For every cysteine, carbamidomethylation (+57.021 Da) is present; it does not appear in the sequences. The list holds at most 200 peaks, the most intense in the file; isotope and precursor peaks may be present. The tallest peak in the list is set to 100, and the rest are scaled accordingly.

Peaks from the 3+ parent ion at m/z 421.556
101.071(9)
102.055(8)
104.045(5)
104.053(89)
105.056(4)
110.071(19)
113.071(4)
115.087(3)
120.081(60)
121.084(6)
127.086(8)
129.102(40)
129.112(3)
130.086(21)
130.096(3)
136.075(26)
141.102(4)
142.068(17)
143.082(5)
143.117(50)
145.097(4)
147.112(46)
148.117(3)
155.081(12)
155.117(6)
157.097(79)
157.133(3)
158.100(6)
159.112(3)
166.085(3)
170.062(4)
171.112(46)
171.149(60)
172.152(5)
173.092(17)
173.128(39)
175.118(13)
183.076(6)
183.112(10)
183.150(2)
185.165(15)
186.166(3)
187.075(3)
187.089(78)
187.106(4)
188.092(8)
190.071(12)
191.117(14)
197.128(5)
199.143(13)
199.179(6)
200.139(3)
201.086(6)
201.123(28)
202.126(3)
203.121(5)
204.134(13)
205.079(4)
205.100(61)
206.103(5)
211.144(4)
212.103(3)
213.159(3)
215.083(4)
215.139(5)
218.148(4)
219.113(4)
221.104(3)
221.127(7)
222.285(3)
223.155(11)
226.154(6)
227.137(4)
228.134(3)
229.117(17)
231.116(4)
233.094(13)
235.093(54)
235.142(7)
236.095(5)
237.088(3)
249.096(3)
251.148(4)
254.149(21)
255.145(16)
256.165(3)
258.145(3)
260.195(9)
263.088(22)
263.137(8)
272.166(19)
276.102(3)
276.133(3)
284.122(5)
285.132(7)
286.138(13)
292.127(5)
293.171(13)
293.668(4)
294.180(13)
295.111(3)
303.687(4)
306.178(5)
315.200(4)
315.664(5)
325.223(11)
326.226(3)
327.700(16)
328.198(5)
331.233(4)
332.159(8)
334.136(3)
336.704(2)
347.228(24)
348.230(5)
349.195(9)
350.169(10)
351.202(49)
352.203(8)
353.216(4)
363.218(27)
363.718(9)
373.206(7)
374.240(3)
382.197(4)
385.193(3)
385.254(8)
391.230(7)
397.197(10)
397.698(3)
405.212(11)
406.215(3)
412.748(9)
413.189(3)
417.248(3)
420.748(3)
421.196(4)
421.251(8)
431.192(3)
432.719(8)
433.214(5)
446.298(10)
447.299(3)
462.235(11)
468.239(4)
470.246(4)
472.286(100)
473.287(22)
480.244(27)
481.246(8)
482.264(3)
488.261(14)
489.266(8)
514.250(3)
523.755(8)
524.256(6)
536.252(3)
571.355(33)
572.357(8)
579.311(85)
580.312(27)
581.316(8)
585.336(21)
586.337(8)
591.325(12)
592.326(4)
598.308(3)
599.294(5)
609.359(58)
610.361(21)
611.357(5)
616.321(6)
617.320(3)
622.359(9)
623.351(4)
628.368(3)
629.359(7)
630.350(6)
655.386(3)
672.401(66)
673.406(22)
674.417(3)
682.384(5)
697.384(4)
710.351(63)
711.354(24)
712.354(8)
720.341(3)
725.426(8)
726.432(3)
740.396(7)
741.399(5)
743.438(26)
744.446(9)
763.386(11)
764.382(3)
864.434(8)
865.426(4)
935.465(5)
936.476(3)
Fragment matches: 171.15 a2; 120.08 imm F; 351.20 y3; 147.11 y1; 129.10 y1-18; 130.09 y1-17; 110.07 imm H; 488.26 y4; 199.14 b2; 204.13 y2; 763.39 y6; 101.07 imm Q; 352.20 y3 13C; 102.06 imm E; 489.27 y4 13C; 432.72 y7^2; 523.76 y9-18^2; 864.43 y7; 616.32 y5; 524.26 y9-18^2 13C; 121.08 imm F 13C; 599.29 y5-17; 935.47 y8; 172.15 a2 13C; 468.24 y8^2; 382.20 y6^2; 187.11 y2-17; 936.48 y8 13C; 148.12 y1 13C; 482.26 b5-18; 617.32 y5 13C
Match: VVEATFQHFGK, 0.99
Calculated monoisotopic mass: 1261.6455 Da; Share of listed intensity explained: 18%; Bond coverage: 9 of 10; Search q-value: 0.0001

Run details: The sample material stems from Arabidopsis thaliana. Enzyme used for proteolysis: trypsin. Which instrument and fragmentation? LTQ and HCD.